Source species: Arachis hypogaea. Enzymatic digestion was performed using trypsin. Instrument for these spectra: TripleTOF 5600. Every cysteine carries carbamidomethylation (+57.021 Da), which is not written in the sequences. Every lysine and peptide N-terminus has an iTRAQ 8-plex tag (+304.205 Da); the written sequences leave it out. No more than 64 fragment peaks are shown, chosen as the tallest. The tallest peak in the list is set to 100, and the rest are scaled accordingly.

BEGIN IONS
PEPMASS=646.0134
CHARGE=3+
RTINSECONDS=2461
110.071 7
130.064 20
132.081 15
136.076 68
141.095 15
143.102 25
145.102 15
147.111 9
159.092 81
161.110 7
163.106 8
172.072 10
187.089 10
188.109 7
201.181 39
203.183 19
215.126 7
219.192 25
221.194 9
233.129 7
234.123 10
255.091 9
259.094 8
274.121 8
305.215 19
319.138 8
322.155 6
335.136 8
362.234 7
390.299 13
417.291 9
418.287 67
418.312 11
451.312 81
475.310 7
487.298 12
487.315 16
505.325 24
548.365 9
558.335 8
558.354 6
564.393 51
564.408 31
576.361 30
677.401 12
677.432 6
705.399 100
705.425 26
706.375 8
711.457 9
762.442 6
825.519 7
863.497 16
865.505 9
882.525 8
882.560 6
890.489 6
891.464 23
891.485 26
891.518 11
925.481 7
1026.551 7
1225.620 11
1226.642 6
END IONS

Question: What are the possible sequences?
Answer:
- LSAEWYGNFLK (prob. 0.99)

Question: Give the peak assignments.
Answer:
b4	705.399
imm(W)	159.092
y1	451.312
imm(Y)	136.076
b1	418.287
y2	564.408
b3	576.361
b5	891.485
b2	505.325
cleaved tag	305.215
b2-H2O	487.315
a5	863.497
a1	390.299
a4	677.401
b8	1225.620
int GN	172.072
a3	548.365
y5-NH3	865.505
y3	711.457
int YGN	335.136
int GNF	319.138
y5	882.525
y4	825.519
b8 isotope	1226.642
b3-H2O	558.354

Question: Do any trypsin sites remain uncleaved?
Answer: There are none.

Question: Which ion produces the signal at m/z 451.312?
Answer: For m/z 451.312, the assignment is y1: the last residue (K), charge 1+.

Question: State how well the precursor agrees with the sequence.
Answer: Compared with the calculated m/z (646.0311), the error amounts to -27.4 ppm.

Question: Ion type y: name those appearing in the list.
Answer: y1, y2, y3, y4 and y5.